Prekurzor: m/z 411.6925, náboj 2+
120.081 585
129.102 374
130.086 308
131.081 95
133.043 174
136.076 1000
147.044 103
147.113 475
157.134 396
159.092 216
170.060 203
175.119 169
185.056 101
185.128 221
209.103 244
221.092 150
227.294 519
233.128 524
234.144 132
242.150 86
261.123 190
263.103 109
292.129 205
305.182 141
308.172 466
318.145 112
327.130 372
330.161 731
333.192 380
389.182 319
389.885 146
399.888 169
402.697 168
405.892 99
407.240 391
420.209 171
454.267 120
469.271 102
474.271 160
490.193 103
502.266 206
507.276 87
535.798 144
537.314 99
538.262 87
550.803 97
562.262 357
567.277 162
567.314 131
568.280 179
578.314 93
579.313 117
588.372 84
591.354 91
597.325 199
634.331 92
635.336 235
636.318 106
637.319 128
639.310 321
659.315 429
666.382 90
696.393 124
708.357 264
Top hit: YPGGDWK
Confidence: 0.95
Also possible: none in contention
Mods: none; Elemental formula: C39H51N9O11; Calculated monoisotopic mass: 821.3708 Da; Precursor error: -0.4 ppm; Matched intensity: 38%; Backbone bonds with an ion: 5 of 6; Protein match: Myoferlin (MYOF, Q9NZM1); Taxon: Homo sapiens; Observed mass: 821.370 Da; Order not shown by the fragments: G4-D5
Identified fragments:
147.11  y1 +K
333.19  y2 +W
562.26  y5 +GGD
659.32  y6 +P
330.16  y6^2
261.12  b2 +YP
318.15  b3 +G
490.19  b5 +GD
129.10  y1-18
130.09  y1-17
233.13  a2
327.13  internal PGGD
136.08  Y immonium
159.09  W immonium

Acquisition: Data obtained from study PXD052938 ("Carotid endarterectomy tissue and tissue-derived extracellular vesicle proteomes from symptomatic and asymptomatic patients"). Organism of origin: Homo sapiens. Enzyme: trypsin. The instrument in this experiment was Orbitrap Exploris 480; ions were fragmented by HCD.